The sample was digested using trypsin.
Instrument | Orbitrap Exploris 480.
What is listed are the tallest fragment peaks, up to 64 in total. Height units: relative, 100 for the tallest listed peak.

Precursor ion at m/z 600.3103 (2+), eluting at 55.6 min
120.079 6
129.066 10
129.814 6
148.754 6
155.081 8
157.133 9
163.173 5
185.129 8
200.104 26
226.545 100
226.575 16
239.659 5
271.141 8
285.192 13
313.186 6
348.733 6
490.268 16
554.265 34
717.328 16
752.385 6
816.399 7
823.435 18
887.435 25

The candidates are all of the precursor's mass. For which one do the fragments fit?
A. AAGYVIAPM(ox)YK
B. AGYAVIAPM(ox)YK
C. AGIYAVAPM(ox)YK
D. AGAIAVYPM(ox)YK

Candidate D, AGAIAVYPM(ox)YK. Matched fragment ions of the b and y series: 2 for A, 2 for B, 2 for C and 7 for D.

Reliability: 0.99
Fragment assignments: y4 (554.27), y5 (717.33), y6 (816.40), y7 (887.44), b2 (129.07), b3 (200.10), b4 (313.19), y4-CH4SO (490.27), y7-CH4SO (823.44), a4 (285.19)